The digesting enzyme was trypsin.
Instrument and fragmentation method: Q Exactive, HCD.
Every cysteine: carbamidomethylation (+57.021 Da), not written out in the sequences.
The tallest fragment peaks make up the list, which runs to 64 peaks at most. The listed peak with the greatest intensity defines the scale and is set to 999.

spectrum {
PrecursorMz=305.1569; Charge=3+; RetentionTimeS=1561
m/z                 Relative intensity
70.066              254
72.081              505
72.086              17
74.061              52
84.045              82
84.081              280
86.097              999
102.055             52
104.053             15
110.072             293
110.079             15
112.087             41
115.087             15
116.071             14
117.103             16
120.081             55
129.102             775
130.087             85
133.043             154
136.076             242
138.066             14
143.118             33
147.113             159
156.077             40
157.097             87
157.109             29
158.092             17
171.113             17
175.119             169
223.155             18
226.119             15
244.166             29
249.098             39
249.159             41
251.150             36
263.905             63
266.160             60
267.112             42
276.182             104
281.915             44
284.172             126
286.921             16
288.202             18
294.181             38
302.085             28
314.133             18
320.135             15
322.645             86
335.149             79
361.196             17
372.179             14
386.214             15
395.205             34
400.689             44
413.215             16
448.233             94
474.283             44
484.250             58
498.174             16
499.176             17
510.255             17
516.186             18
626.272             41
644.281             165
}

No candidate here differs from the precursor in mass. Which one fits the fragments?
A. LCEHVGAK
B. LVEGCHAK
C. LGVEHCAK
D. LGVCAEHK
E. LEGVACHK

LGVCAEHK, choice D.

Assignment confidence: 0.99
Matched peaks: 86.097: Imm-L/I, 129.102: y1-H2O, 72.081: Imm-V, 110.072: Imm-H, 84.081: Imm-K-NH3, 644.281: y5, 147.113: y1, 133.043: Imm-C(cam), 284.172: y2, 157.097: internal GV, 322.645: y5++, 130.087: y1-NH3, 84.045: Imm-E-H2O, 266.160: y2-H2O, 484.250: y4, 102.055: Imm-E, 74.061: y1++, 400.689: y7++, 626.272: y5-H2O, 395.205: y3-H2O, 143.118: a2, 314.133: y5-NH3++, 171.113: b2, 413.215: y3, 498.174: internal CAEH, 372.179: y6++